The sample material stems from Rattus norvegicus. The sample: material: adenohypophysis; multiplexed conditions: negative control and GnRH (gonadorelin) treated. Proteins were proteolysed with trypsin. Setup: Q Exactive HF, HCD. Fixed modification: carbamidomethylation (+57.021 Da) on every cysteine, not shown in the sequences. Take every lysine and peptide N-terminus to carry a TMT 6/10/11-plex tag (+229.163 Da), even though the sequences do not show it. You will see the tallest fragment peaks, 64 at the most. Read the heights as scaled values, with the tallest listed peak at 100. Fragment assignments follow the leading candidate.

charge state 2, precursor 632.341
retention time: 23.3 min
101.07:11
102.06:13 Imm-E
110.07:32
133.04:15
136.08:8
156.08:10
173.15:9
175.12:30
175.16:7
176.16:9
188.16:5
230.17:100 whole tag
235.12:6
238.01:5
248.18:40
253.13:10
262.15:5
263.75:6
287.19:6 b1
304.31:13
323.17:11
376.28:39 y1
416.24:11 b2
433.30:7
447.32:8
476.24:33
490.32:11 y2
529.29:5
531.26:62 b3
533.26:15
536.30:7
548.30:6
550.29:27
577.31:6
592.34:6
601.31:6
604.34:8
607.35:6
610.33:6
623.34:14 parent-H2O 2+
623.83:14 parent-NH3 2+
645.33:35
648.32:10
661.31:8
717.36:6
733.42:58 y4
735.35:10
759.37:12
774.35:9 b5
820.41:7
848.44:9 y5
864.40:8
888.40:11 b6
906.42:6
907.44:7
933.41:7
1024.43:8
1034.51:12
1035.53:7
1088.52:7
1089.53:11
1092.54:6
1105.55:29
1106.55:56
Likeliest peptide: GEDGWNK
Confidence in the match: probable
Alternatives: -
Modifications: only the fixed ones | Formula: C50[13C]8H88N12[15N]2O17 | Calculated mass: 1262.6661 Da | Bonds covered: 5 of 6 | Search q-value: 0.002 | Observed mass: 1262.667 Da | Residues the ladder does not order: G4-W5
Likely co-fragmented peptide: MTGESECLNPSAQSR (3+), giving 175.12 -> y1 | 262.15 -> y2 | 645.33 -> y6 | 648.32 -> b4 | 735.35 -> b5 | 864.40 -> b6 | 1024.43 -> b7